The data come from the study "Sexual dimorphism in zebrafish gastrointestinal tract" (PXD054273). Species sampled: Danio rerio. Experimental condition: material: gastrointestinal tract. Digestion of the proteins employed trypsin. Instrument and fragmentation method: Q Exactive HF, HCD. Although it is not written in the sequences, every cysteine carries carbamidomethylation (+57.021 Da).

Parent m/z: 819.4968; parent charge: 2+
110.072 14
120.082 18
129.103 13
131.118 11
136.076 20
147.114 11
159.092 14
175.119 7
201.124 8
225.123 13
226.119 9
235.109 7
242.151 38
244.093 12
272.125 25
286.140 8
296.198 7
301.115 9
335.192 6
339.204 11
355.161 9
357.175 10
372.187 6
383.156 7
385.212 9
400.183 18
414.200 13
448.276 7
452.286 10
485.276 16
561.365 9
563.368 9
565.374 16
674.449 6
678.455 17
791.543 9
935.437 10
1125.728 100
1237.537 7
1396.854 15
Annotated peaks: 147.11 is y1 +K; 335.19 is y3 +TS; 448.28 is y4 +L; 561.37 is y5 +L; 674.45 is y6 +L; 1125.73 is y10; 563.37 is y10^2; 1396.85 is y13 +DGV; 242.15 is b2 +IQ; 357.18 is b3 +D; 414.20 is b4 +G; 129.10 is y1-18; 225.12 is b2-17; 226.12 is int(PQ); 244.09 is int(QD); 272.13 is int(DGV); 301.12 is int(QDG); 339.20 is int(PQL); 400.18 is int(QDGV); 452.29 is int(PQLL); 565.37 is int(PQLLL); 678.46 is int(PQLLLL)
Top hit: IQDGVPQLLLLLTSK
Reliability: 0.99
Elemental formula: C75H132N18O22 | Mass error: +1.6 ppm | Share of listed intensity explained: 67% | Bonds covered: 9 of 14 | Source protein: Uncharacterized protein col6a3 isoform X1 (col6a3, A0AC58GGD6) | Precursor neutral mass: 1636.979 Da | Residues whose order the peaks leave open: I1-Q2, P6-L9, T13-S14